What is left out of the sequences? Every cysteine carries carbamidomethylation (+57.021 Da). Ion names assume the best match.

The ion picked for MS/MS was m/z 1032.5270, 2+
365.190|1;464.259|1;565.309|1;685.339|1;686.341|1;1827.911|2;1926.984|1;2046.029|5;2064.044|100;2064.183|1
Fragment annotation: {"2064.044": "parent+", "1827.911": "y17+", "464.259": "b4+", "565.309": "b5+", "365.190": "b3+", "1926.984": "y18+", "685.339": "y6+"}
Putative peptide: HVQVTTAVSDLLDSSHQAR (90%)
Molecular formula: C86H142N28O31 | Calculated mass: 2063.0396 Da | Mass error: -0.1 ppm

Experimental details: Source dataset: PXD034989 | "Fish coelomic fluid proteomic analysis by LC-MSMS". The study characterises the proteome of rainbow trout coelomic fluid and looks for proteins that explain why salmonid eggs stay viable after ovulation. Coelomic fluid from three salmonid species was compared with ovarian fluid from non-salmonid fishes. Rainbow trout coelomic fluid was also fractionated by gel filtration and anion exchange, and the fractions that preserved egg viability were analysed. enzyme=trypsin. The instrument in this experiment was timsTOF Pro.